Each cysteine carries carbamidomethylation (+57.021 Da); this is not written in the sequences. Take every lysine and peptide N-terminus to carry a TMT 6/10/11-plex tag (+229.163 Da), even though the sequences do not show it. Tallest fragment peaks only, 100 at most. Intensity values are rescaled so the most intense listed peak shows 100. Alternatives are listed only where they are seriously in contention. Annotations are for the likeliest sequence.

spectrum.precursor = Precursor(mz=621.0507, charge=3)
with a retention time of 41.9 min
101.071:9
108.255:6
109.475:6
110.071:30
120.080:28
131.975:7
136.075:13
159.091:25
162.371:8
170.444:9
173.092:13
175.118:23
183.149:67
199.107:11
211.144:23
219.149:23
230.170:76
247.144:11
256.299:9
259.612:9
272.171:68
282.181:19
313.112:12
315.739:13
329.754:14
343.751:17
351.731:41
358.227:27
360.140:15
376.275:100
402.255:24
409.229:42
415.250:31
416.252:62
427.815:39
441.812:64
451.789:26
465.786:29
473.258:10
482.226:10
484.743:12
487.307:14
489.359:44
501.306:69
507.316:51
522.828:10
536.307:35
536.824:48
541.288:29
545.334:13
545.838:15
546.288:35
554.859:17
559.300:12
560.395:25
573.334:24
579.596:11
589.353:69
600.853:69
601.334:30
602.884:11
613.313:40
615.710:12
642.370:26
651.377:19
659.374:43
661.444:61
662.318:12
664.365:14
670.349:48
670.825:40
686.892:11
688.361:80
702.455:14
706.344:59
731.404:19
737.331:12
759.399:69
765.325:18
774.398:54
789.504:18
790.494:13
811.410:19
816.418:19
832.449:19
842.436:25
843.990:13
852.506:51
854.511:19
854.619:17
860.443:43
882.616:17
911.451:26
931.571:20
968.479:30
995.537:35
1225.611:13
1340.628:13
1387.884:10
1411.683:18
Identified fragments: y1 +K at 376.275, y2 +L at 489.359, y3 +A at 560.395, y4 +T at 661.444, y5 +Q at 789.504, y7 +AA at 931.571, b2 +KD at 702.455, b2 2+ at 351.731, b3 2+ +E at 416.252, b4 2+ +V at 465.786, b5 2+ +A at 501.306, b6 2+ +A at 536.824, b7 2+ +Q at 600.853, b8 2+ +T at 651.377, b9 2+ +A at 686.892, y8-NH3 2+ at 507.316, b8-H2O 2+ at 642.370, immonium Q at 101.071, intact tag at 230.170
Peptide: KDEVAAQTALK
Confidence in the match: 99%
PTMs: only the fixed ones
Formula: C74[13C]12H148N17[15N]3O24
Cleavages seen: 9 of 10
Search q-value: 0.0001
Protein: Solute carrier family 2, facilitated glucose transporter member 5 (SLC2A5, A0ABI8AH86)
Taxon: Felis catus
Measured neutral mass: 1860.130 Da
Residues whose order the peaks leave open: K1-D2

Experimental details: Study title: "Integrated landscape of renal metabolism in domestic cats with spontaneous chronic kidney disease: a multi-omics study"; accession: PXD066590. The sample comes from Felis catus. Sample conditions: material: kidney cortex. Protease: trypsin. Acquisition instrument: Orbitrap Fusion Lumos.